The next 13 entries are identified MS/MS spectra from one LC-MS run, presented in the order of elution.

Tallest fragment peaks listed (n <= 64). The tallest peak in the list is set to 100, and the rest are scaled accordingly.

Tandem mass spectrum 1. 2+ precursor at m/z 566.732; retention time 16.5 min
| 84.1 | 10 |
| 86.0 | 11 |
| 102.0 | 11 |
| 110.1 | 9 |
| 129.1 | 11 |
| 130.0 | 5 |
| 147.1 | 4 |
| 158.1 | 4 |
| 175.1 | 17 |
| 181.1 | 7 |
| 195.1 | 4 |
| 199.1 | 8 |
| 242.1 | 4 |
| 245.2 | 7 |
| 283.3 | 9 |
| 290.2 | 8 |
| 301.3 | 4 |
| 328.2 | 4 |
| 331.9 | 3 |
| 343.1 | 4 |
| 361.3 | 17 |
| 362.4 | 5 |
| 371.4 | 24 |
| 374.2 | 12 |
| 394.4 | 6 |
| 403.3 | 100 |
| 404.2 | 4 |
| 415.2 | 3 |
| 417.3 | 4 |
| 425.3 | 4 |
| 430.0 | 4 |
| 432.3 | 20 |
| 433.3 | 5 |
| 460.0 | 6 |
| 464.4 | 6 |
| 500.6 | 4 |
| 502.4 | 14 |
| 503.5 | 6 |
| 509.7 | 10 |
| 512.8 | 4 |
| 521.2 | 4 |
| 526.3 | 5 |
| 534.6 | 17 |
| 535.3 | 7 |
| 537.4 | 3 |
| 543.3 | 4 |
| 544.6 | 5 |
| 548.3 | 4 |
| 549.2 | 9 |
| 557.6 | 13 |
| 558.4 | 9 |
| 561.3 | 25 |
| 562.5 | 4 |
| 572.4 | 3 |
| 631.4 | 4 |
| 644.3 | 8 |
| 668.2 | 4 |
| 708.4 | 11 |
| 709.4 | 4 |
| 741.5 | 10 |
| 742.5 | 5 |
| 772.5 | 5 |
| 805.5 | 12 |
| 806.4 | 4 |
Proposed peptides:
1. [-17.0265]-QSEPM[+15.9949]EAADR (99%)
PTMs: cyclisation to pyroglutamate on the N-terminus and oxidation on M5; Monoisotopic mass: 1131.4503 Da; Matched intensity: 52%; Backbone bonds with an ion: 8 of 9
Ion assignments: y_7^2 403.3; y_5 561.3; y_4 432.3; y_3 361.3; y_1 175.1; y_9-18^2 502.4; parent-18^2 557.6; y_7 805.5; y_6 708.4; a_1 84.1; y_2 290.2; b_2 199.1; b_2-18 181.1; y_3+i 362.4; y_4+i 433.3; b_3 328.2; y_5-18 543.3; y_6+i 709.4; y_5+i 562.5; b_4 425.3; y_7+i 806.4; y_4-17 415.2; b_5 572.4

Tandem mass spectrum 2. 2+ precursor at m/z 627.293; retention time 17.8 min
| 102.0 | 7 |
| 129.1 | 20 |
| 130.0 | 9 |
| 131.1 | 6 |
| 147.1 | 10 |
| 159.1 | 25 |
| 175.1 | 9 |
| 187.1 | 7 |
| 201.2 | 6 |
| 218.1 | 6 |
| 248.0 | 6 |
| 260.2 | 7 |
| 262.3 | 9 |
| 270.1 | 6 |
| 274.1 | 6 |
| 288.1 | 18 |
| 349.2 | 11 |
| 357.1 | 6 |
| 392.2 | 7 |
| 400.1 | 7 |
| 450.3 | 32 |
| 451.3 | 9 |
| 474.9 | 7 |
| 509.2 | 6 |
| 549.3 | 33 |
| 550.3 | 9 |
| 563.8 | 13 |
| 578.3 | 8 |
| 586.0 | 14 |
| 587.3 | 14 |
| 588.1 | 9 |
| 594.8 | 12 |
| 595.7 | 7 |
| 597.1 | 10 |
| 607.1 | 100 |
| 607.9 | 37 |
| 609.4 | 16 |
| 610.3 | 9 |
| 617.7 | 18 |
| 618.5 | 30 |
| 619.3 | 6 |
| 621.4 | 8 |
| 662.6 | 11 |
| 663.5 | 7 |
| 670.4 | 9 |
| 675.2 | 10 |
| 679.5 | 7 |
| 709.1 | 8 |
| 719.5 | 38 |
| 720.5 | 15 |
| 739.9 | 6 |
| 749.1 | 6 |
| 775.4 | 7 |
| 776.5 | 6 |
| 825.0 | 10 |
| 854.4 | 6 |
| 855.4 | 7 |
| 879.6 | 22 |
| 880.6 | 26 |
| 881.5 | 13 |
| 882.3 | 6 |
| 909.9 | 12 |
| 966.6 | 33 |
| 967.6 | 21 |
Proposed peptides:
1. TGESC[+57.0215]GLVTSSR (99%)
PTMs: carbamidomethylation on C5; Monoisotopic mass: 1252.5718 Da; Matched intensity: 38%; Backbone bonds with an ion: 9 of 11
Ion assignments: y_7 719.5; y_5 549.3; y_9 966.6; y_4 450.3; parent-18^2 618.5; b_2 159.1; y_8 879.6; y_9+i 967.6; b_3 288.1; y_7+i 720.5; y_3 349.2; y_2 262.3; y_4+i 451.3; y_1 175.1; y_5+i 550.3; a_3 260.2; b_4-18 357.1; b_3-18 270.1

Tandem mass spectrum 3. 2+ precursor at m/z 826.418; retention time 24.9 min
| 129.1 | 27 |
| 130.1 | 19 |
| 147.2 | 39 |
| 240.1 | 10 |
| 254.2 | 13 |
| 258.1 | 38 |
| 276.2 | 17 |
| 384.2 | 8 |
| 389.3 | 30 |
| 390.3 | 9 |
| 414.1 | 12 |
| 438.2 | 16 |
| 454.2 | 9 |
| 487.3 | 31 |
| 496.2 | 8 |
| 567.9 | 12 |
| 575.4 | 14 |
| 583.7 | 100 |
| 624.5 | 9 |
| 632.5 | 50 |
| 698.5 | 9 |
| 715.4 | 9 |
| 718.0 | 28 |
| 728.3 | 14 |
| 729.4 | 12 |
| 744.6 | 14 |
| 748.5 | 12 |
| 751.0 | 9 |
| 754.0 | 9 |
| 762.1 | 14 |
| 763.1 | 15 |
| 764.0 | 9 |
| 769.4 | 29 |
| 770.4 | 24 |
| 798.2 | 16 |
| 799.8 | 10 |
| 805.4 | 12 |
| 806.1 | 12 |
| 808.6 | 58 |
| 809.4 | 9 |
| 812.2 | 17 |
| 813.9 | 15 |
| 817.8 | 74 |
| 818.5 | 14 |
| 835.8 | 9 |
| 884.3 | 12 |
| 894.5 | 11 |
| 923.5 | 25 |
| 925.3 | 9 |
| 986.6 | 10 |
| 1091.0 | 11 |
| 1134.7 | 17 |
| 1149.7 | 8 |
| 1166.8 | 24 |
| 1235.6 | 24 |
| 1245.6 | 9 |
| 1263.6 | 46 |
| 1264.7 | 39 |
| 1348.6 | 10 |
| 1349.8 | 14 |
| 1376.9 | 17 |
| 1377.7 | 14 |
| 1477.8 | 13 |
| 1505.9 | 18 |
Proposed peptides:
1. RPLSEGEGPPGGELEK (99%)
PTMs: none; Monoisotopic mass: 1650.8213 Da; Matched intensity: 44%; Backbone bonds with an ion: 9 of 15
Ion assignments: parent-18^2 817.8; y_6 or b_13^2 632.5; b_13 1263.6; b_13+i 1264.7; y_1 147.2; y_3 389.3; b_7 769.4; a_1 or y_1-18 129.1; b_9 923.5; b_15 1505.9; b_14 1376.9; b_12 1134.7; y_2 276.2; b_14+i 1377.7; y_5 575.4; b_2 254.2; y_15-18 or a_15 1477.8; y_7 729.4; b_12^2 567.9; y_15^2 748.5; y_8^2 or b_8^2 414.1; y_3+i 390.3; b_13-18 1245.6

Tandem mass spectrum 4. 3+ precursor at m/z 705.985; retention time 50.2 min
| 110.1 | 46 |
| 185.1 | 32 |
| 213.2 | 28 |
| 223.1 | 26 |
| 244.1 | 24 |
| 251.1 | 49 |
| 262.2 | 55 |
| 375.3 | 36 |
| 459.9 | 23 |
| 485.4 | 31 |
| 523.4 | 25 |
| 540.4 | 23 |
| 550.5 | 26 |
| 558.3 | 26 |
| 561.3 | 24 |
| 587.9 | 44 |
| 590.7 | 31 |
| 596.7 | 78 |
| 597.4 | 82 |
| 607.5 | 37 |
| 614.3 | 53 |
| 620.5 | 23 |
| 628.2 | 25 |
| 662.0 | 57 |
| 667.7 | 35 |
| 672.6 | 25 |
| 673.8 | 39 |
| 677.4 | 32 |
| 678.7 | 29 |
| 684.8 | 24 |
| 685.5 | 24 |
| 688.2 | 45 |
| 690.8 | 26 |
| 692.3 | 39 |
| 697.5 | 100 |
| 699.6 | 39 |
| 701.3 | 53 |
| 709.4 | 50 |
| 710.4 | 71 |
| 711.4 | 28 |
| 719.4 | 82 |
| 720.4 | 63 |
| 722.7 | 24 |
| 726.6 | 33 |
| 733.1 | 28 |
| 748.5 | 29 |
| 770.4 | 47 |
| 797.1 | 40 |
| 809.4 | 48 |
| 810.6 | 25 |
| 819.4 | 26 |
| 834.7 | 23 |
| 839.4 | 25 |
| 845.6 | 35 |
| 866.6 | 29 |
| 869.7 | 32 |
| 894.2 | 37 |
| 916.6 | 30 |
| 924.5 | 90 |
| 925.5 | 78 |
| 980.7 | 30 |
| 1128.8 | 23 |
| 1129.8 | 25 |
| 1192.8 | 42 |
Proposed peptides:
1. HLAEDSGVDPDNM[+15.9949]GTWISR (99%)
PTMs: oxidation on M13; Monoisotopic mass: 2114.9327 Da; Matched intensity: 32%; Backbone bonds with an ion: 10 of 18
Ion assignments: b_9 924.5; y_6 719.4; y_10^2 596.7; b_7 710.4; y_2 262.2; b_2 251.1; b_8 809.4; imm. H 110.1; y_10 1192.8; b_7-18 692.3; b_13^2 699.6; y_3 375.3; y_8 980.7; y_7 866.6; b_7+i 711.4; b_8+i 810.6; y_4 561.3

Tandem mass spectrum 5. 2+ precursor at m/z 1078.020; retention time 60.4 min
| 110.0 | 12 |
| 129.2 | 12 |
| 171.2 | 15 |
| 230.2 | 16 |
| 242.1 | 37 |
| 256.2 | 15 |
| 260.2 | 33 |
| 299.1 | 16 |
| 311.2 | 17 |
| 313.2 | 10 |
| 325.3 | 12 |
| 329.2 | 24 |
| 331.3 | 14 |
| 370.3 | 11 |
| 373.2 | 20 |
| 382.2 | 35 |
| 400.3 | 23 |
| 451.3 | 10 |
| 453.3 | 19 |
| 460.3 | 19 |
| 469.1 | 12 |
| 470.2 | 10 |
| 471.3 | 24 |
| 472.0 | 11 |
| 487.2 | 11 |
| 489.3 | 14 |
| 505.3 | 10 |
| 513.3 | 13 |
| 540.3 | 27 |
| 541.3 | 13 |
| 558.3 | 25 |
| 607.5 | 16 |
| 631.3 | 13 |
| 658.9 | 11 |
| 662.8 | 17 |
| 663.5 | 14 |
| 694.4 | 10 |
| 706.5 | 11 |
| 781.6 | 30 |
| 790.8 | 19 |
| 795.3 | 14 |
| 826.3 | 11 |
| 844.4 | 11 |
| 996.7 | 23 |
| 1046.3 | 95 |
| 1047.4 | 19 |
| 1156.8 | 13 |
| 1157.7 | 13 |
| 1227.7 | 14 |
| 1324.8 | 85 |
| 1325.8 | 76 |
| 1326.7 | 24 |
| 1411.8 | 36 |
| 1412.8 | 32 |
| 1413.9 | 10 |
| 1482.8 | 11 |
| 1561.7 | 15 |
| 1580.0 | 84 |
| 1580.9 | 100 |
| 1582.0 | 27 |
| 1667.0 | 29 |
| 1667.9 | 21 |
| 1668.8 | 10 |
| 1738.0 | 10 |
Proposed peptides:
1. TSAASASPASPAC[+57.0215]SQSSFSLLK (99%)
PTMs: carbamidomethylation on C13; Monoisotopic mass: 2154.0263 Da; Matched intensity: 59%; Backbone bonds with an ion: 15 of 21
Ion assignments: y_15+i 1580.9; y_12 1324.8; y_15 1580.0; y_12+i 1325.8; b_3-18 or y_2-18 242.1; y_13 1411.8; b_3 or y_2 260.2; y_13+i 1412.8; y_7 781.6; y_16 1667.0; b_7-18 558.3; b_6-18 471.3; y_9 996.7; b_5-18 400.3; y_16+i 1667.9; y_3 373.2; y_4 460.3; y_15^2 790.8; y_5 607.5; b_2-18 171.2; b_4 331.3; b_6 489.3; y_11 1227.7; y_10 1156.8; y_1-18 129.2; y_14 1482.8; y_13^2 706.5; y_17 1738.0; y_6 694.4; b_4-18 313.2

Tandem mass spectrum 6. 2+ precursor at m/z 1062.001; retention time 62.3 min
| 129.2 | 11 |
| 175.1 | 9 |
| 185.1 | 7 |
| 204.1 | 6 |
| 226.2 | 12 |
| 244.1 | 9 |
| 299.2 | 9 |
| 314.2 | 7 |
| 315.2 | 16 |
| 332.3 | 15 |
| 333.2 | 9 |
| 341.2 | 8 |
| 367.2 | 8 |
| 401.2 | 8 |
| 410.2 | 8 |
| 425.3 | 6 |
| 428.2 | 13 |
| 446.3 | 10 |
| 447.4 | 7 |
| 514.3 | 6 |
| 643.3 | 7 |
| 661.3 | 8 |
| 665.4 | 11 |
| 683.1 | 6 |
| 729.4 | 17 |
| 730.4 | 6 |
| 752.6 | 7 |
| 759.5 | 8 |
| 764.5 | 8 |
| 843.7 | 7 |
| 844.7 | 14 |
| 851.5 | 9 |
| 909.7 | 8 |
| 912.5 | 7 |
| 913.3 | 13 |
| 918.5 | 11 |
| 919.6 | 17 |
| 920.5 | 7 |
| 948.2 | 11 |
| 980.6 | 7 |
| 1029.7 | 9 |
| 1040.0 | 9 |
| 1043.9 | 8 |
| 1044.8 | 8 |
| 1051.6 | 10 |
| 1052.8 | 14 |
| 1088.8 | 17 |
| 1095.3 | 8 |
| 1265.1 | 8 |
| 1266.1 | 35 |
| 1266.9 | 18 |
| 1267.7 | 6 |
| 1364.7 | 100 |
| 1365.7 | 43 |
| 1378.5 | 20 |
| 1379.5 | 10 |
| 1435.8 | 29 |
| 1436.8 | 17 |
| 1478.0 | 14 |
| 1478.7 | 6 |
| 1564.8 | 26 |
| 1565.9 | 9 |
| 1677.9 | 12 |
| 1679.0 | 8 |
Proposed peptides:
1. SSSALLEAPSEAESVSAC[+57.0215]ATR (99%)
PTMs: carbamidomethylation on C18; Monoisotopic mass: 2121.9848 Da; Matched intensity: 45%; Backbone bonds with an ion: 10 of 20
Ion assignments: y_13 1364.7; y_13+i 1365.7; y_14 1435.8; y_15 1564.8; y_14+i 1436.8; b_4-18 315.2; b_5-18 428.2; y_16 1677.9; y_6 665.4; y_10 1051.6; b_5 446.3; y_8 851.5; b_3-18 244.1; b_4 333.2; b_2 or y_1 175.1; y_15+i 1565.9; y_16+i 1679.0; b_8 759.5; y_7 764.5; y_9 980.6; y_13^2 683.1

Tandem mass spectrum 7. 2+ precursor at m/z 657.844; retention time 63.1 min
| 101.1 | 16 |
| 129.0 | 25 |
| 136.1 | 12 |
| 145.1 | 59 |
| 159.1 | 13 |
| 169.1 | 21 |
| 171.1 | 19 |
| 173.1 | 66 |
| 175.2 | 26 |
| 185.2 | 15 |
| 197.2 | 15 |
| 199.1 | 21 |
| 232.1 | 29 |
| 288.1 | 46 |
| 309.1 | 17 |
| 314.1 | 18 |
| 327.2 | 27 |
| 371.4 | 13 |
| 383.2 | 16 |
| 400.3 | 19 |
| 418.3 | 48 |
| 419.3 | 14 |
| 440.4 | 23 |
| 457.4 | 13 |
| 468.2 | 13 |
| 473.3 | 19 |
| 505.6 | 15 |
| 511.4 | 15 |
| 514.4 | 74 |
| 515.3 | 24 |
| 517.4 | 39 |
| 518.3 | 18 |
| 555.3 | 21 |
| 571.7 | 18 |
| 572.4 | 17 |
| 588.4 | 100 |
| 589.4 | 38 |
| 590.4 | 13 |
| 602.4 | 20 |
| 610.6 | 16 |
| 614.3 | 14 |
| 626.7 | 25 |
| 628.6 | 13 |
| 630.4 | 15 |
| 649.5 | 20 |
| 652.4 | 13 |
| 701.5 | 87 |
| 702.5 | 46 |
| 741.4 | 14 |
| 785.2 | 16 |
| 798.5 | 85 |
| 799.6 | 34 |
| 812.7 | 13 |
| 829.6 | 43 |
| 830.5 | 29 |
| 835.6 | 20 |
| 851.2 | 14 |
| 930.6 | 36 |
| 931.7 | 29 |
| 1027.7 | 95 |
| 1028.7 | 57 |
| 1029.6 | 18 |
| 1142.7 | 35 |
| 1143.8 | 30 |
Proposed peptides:
1. TADPTQLAVWGR (99%)
PTMs: none; Monoisotopic mass: 1313.6728 Da; Matched intensity: 63%; Backbone bonds with an ion: 10 of 11
Ion assignments: y_5 588.4; y_9 1027.7; y_6 701.5; b_8 798.5; y_9^2 514.4; b_2 173.1; a_2 145.1; y_9+i 1028.7; y_3 418.3; b_3 288.1; y_6+i 702.5; y_7 829.6; y_4 517.4; y_5+i 589.4; y_8 930.6; y_10 1142.7; b_8+i 799.6; y_10+i 1143.8; y_2 232.1; y_1 175.2; y_3-18 400.3; y_4+i 518.3; b_6 614.3; y_3+i 419.3; imm. W 159.1; b_5-18 468.2

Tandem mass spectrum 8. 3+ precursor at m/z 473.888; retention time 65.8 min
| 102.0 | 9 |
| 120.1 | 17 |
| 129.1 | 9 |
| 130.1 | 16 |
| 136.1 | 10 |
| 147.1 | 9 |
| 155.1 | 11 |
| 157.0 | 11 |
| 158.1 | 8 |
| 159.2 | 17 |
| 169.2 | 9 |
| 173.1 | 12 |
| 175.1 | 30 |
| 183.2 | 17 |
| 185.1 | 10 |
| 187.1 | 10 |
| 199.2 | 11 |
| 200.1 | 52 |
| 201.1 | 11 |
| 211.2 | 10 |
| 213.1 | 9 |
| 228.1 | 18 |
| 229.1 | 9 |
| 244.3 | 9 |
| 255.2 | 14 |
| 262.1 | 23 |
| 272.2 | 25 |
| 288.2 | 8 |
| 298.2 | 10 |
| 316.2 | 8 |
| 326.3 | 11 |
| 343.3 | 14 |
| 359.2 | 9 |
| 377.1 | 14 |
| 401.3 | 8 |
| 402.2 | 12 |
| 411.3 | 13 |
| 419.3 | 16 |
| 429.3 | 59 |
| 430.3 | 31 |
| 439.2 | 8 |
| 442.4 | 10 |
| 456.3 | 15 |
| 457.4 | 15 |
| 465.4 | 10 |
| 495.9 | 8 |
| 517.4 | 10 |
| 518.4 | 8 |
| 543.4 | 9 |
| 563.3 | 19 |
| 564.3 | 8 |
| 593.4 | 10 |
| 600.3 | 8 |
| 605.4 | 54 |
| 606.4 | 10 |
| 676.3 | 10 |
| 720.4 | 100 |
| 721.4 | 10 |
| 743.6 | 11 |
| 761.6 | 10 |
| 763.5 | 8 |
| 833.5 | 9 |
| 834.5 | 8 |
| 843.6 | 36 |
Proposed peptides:
1. GDAAEAAASLWDSR (90%)
PTMs: none; Monoisotopic mass: 1418.6426 Da; Matched intensity: 23%; Backbone bonds with an ion: 7 of 13
Ion assignments: b_10^2 429.3; y_1 175.1; y_2 262.1; y_4 563.3; imm. W 159.2; y_3 377.1; b_2 173.1; b_2-18 155.1; y_5 676.3; b_3 or y_2-18 244.3; y_3-18 359.2; y_6 763.5; y_4+i 564.3

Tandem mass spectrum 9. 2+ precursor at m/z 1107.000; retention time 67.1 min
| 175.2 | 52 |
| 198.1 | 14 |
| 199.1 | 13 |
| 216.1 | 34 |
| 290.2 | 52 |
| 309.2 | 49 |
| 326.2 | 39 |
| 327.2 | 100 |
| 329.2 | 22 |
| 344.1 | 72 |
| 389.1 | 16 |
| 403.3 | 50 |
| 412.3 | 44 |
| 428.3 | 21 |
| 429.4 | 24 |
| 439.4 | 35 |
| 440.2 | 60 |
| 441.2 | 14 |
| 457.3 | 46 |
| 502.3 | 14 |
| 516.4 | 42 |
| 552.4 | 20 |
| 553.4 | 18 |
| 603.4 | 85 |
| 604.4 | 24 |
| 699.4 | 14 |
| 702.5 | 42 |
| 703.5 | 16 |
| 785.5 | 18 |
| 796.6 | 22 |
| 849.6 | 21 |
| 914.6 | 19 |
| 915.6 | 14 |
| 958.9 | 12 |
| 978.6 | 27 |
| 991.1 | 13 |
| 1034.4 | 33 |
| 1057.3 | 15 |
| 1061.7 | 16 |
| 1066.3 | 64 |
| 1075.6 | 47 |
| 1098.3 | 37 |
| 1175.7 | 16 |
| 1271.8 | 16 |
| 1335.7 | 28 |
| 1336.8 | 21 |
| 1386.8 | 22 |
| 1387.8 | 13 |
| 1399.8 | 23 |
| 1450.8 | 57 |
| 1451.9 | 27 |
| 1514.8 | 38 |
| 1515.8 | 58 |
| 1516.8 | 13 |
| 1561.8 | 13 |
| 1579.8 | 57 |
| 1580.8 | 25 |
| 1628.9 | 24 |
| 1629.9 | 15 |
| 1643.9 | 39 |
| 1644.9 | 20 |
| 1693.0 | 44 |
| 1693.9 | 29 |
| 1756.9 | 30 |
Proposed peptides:
1. QSQILEDC[+57.0215]NM[+15.9949]EM[+15.9949]VSLLDR (99%)
PTMs: carbamidomethylation on C8, oxidation on M10 and oxidation on M12; Monoisotopic mass: 2211.9810 Da; Matched intensity: 54%; Backbone bonds with an ion: 14 of 17
Ion assignments: b_3-17 327.2; y_5 603.4; b_3 344.1; b_4-17 440.2; y_2 290.2; y_1 175.2; y_3 403.3; b_4 457.3; y_6 702.5; y_4 516.4; y_13 1643.9; b_3-18 326.2; y_12 1514.8; parent-18^2 1098.3; b_4-18 439.4; b_2 216.1; y_14 1756.9; y_8 978.6; a_4 429.4; y_5+i 604.4; y_11 1399.8; b_7-18 796.6; y_7 849.6; y_13+i 1644.9; b_5-18 552.4; y_6+i 703.5; b_6 699.4; b_2-18 198.1; b_4-17+i 441.2

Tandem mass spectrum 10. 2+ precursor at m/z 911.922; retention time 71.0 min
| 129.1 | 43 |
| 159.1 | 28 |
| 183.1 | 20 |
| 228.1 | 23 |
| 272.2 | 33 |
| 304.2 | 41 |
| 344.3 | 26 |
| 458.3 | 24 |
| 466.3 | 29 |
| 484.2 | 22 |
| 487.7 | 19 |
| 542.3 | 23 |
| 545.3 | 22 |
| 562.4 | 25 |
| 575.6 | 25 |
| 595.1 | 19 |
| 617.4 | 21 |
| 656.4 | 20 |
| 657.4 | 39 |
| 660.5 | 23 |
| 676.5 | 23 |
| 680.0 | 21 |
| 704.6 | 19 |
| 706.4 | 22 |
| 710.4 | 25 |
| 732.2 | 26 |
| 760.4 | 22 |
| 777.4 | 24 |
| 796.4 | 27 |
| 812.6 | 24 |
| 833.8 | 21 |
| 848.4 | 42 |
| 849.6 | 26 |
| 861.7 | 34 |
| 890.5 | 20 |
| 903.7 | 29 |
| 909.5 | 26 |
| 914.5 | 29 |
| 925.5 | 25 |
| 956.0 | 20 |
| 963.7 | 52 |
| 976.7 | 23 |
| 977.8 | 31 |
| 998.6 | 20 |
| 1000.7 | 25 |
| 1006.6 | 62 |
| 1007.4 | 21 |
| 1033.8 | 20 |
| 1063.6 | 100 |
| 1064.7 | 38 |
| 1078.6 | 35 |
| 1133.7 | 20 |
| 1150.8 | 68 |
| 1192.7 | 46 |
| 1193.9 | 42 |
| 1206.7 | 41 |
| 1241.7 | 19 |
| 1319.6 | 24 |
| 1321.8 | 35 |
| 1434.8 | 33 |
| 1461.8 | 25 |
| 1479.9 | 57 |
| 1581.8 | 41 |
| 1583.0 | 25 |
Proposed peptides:
1. GGGTAGTEEGPLSFSWNR (90%)
PTMs: none; Monoisotopic mass: 1821.8282 Da; Matched intensity: 36%; Backbone bonds with an ion: 8 of 17
Ion assignments: y_9 1063.6; y_8 1006.6; y_13 1479.9; y_10 1192.7; y_10+i 1193.9; y_9+i 1064.7; y_11 1321.8; y_2-17 272.2; b_11 914.5; imm. W 159.1; y_6 796.4; b_5 344.3; y_7 909.5; y_4 562.4; y_13-18 1461.8; y_3-17 458.3; y_4-17 545.3; b_7-18 484.2; b_9 760.4

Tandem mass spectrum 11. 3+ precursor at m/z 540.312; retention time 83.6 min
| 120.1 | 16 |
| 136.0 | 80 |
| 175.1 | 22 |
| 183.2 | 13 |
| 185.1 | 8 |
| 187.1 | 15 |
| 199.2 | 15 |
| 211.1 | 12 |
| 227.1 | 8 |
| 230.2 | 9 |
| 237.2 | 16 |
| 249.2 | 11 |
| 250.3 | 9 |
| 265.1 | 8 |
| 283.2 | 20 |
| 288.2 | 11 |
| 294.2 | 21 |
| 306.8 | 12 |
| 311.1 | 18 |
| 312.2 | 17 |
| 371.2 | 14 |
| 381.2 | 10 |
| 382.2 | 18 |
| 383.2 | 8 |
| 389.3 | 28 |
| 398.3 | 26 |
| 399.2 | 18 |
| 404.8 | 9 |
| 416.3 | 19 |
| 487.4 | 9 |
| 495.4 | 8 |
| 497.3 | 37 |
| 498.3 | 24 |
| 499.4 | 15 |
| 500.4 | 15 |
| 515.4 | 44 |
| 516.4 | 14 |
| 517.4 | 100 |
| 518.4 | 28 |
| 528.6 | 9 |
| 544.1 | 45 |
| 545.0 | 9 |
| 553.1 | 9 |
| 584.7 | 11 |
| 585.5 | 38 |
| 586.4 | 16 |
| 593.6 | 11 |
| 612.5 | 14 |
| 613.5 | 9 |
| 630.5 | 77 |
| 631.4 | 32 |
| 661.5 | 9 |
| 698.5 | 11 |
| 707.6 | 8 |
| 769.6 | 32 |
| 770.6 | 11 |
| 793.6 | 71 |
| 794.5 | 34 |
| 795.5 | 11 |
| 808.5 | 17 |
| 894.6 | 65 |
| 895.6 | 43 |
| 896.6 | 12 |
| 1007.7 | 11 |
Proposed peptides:
1. QTSVVPLTYLQTLR (98%)
PTMs: none; Monoisotopic mass: 1617.9090 Da; Matched intensity: 57%; Backbone bonds with an ion: 11 of 13
Ion assignments: y_4 517.4; imm. Y 136.0; y_5 630.5; y_6 793.6; y_7 894.6; b_5 515.4; y_7+i 895.6; b_5-18 497.3; y_6+i 794.5; y_5+i 631.4; y_4+i 518.4; y_3 389.3; y_1 175.1; b_4 416.3; b_8-18 808.5; b_5+i 516.4; b_6 or y_5-18 612.5; y_2 288.2; y_8 1007.7; b_2 230.2; b_8-18^2 404.8; a_5 487.4; y_9^2 553.1; b_9^2 or y_8-18^2 495.4

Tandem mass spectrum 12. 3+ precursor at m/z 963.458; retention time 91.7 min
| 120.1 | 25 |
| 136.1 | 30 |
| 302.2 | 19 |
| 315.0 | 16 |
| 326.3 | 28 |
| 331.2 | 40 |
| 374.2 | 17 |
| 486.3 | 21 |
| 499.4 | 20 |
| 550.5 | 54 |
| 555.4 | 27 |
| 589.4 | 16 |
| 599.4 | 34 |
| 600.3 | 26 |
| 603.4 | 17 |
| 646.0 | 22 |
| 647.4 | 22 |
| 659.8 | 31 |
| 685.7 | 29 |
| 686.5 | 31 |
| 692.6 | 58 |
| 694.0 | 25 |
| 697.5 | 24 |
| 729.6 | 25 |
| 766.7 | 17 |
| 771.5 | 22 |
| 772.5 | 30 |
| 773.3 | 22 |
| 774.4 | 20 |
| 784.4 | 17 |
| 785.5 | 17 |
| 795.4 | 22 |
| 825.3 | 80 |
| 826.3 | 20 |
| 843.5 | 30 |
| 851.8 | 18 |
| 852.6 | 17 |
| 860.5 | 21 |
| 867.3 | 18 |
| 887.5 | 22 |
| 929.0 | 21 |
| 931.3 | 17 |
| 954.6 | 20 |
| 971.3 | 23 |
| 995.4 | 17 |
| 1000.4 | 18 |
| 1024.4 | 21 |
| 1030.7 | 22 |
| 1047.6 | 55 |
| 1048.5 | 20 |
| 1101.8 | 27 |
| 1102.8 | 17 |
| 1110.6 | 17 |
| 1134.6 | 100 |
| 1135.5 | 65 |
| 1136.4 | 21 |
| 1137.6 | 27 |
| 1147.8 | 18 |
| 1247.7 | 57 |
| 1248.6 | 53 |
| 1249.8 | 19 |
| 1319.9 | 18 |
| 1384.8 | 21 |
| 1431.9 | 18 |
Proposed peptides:
1. LTEAALSPTAAAC[+57.0215]EAALLSC[+57.0215]NSFNSYR (90%)
PTMs: carbamidomethylation on C13 and carbamidomethylation on C20; Monoisotopic mass: 2887.3480 Da; Matched intensity: 34%; Backbone bonds with an ion: 8 of 26
Ion assignments: y_9 1134.6; y_9+i 1135.5; y_10 1247.7; y_8 1047.6; y_10+i 1248.6; b_6 599.4; y_5 or b_7 686.5; imm. Y 136.1; b_3-18 326.3; imm. F 120.1; b_14^2 694.0; b_15^2 729.6; y_7 887.5; b_5 486.3; y_8+i 1048.5; y_12 1431.9

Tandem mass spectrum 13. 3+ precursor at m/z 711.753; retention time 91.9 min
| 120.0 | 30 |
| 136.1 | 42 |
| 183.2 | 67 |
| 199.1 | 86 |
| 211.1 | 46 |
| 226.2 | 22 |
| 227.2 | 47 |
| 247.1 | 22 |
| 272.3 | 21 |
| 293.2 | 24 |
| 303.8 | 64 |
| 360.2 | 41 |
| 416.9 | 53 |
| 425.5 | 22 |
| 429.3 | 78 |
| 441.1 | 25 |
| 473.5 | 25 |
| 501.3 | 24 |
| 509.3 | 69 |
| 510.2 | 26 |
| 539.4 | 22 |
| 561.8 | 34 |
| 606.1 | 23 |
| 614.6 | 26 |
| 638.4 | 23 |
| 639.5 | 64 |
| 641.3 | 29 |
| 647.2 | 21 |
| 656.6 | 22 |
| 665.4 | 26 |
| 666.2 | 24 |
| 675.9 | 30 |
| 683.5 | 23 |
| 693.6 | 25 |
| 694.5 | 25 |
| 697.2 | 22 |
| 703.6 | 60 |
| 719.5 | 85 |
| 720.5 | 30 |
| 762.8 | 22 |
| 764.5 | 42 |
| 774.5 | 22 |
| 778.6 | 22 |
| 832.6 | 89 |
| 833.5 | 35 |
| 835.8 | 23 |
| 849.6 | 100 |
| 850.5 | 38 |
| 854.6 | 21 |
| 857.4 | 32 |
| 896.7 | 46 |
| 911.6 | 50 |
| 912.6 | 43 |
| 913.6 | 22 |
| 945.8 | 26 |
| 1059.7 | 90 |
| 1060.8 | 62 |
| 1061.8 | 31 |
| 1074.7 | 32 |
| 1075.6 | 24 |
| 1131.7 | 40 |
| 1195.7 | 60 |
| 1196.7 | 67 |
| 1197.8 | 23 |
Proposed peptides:
1. HASAAAPLLLEPLPLPLPQGK (90%)
PTMs: none; Monoisotopic mass: 2132.2358 Da; Matched intensity: 43%; Backbone bonds with an ion: 9 of 20
Ion assignments: y_8 849.6; y_10 1059.7; b_9 832.6; b_8 719.5; y_4 429.3; b_6 509.3; y_6 639.5; b_7^2 303.8; y_10+i 1060.8; b_9^2 416.9; y_14^2 764.5; b_8^2 360.2; y_8+i 850.5; b_9+i 833.5; b_11 1074.7; b_8+i 720.5; b_6+i 510.2; b_10^2 473.5; b_11+i 1075.6; y_8^2 425.5

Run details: Source species: Toxoplasma gondii. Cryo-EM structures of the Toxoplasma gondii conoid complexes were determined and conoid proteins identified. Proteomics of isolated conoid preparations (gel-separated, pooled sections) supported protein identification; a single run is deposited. Digestion of the proteins employed trypsin. The spectra were recorded on Orbitrap Eclipse. Low-resolution MS/MS; allow 0.5 m/z on fragment masses.